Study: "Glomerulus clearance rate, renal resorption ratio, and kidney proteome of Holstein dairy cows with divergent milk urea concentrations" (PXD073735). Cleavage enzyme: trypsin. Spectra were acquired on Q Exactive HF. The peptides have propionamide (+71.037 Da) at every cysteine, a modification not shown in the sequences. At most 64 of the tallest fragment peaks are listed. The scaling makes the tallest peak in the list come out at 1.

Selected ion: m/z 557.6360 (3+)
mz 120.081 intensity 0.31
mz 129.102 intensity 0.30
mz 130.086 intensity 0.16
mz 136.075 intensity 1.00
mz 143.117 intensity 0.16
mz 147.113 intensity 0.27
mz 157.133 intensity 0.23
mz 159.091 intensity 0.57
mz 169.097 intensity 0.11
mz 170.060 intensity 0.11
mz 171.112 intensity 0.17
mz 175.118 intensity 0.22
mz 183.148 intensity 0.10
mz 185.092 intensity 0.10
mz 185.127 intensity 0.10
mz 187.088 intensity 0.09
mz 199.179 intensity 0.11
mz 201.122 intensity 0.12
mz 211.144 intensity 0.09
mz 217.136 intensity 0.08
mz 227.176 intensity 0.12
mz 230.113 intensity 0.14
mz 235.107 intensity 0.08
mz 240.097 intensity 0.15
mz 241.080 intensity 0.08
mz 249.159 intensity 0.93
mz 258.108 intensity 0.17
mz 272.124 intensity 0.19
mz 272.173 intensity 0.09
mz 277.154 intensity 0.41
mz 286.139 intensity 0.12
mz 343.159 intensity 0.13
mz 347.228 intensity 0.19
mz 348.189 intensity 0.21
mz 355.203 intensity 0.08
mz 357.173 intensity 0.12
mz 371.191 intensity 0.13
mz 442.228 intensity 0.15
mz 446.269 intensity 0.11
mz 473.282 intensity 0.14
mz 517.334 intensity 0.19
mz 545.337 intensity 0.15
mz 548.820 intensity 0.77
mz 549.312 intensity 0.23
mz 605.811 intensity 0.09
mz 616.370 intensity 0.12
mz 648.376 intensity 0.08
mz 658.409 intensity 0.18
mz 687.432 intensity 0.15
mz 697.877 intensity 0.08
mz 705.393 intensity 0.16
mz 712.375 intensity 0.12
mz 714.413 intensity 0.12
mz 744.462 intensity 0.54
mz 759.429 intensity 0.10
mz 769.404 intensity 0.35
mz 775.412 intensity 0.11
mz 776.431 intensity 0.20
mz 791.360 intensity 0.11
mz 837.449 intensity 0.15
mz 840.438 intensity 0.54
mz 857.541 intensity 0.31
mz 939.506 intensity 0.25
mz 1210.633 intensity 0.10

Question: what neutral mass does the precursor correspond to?
Take the m/z, subtract 1.00728, multiply what remains by 3, and you get 1669.886 Da.

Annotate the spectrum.
147.11: y1+
355.20: y3+
712.38: y6+
769.40: y7+
840.44: y8+
939.51: y9+
1210.63: y12+
605.81: y12++
697.88: y14++
277.15: b2+
348.19: b3+
129.10: y1-H2O+
130.09: y1-NH3+
249.16: a2+
272.12: GDV internal
286.14: IGD internal
357.17: AIGD internal
371.19: GDVV internal
136.08: imm Y

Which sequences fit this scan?
IYAIGDVVAGPM[Oxidation]LAHK
Match probability: 98%

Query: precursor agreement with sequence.
The calculated value is m/z 557.6360, and the resulting error is 0.0 ppm.

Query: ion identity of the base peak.
What appears at m/z 136.075 is imm Y, namely the immonium ion of tyrosine.

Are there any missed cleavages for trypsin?
None present.